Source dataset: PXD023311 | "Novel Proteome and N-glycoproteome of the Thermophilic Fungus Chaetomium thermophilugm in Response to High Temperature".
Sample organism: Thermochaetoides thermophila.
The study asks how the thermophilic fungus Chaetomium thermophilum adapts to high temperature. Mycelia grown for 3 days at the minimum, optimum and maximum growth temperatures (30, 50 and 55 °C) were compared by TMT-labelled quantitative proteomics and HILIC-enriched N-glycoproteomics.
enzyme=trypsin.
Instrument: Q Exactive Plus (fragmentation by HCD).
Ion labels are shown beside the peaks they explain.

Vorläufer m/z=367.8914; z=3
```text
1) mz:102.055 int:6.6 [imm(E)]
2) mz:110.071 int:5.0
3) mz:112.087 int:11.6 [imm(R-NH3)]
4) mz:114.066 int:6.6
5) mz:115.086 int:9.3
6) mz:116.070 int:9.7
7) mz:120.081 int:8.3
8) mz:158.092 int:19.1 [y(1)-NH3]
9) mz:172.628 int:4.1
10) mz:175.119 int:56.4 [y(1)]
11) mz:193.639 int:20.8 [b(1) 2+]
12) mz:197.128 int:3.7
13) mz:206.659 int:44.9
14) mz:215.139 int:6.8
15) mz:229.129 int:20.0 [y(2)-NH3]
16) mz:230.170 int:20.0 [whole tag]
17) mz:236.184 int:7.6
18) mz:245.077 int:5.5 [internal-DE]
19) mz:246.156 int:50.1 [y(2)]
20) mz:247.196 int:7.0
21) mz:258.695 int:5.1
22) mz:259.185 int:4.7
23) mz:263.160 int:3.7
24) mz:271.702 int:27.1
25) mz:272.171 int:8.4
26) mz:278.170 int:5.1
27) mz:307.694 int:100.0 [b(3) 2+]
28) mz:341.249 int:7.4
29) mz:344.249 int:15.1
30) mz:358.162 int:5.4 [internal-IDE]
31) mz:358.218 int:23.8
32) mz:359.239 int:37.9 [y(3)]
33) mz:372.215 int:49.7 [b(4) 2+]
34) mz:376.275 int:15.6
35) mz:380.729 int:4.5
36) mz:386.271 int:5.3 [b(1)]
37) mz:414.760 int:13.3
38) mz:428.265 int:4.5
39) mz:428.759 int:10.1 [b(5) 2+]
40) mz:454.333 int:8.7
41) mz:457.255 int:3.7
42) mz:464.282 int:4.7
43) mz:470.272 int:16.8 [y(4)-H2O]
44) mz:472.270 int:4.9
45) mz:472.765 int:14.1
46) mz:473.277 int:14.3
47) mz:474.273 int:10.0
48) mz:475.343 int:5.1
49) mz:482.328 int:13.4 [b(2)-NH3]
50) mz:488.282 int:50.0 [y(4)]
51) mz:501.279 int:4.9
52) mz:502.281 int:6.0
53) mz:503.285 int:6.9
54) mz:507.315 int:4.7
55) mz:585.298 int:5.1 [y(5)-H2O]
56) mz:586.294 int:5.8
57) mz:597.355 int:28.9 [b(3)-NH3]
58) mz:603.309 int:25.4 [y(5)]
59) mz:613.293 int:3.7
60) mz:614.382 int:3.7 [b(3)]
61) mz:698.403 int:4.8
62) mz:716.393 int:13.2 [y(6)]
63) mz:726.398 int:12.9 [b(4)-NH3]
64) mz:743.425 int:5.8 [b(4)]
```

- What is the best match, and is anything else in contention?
  (+229.16)-RIDEIAR
Match probability: 99%